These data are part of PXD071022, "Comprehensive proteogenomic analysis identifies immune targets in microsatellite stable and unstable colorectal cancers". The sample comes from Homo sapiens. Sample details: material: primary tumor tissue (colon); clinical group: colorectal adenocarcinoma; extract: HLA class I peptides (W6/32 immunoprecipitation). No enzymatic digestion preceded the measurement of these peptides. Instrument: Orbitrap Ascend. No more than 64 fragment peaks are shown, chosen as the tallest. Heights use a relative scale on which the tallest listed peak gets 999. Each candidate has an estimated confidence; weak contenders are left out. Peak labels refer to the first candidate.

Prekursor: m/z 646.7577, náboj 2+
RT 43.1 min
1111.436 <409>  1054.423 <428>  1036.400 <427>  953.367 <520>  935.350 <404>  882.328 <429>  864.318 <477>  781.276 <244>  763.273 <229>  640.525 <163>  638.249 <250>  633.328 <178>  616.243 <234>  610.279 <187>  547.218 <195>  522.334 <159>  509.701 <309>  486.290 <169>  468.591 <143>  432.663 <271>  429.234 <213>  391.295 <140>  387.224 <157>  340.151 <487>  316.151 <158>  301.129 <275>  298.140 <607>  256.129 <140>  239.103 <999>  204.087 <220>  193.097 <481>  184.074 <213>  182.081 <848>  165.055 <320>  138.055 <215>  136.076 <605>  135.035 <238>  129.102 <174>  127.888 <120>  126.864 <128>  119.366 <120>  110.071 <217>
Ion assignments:
- 182.081: y(1) +Y
- 239.103: y(2) +G
- 340.151: y(3) +T
- 301.129: b(2) +YH
- 781.276: b(6)
- 882.328: b(7) +T
- 953.367: b(8) +A
- 1054.423: b(9) +T
- 1111.436: b(10) +G
- 763.273: b(6)-H2O
- 864.318: b(7)-H2O
- 432.663: b(7)-H2O++
- 935.350: b(8)-H2O
- 1036.400: b(9)-H2O
- 547.218: b(10)-H2O++
- 638.249: precursor-NH3++
- 110.071: H immonium
- 136.076: Y immonium
Plausible peptides: {"YHDDSYTATGY": "99%"}
Modified residues: none
Mass error: +1.2 ppm
Explained intensity: 60%
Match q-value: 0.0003
Protein: Transcription factor JunB (JUNB, P17275)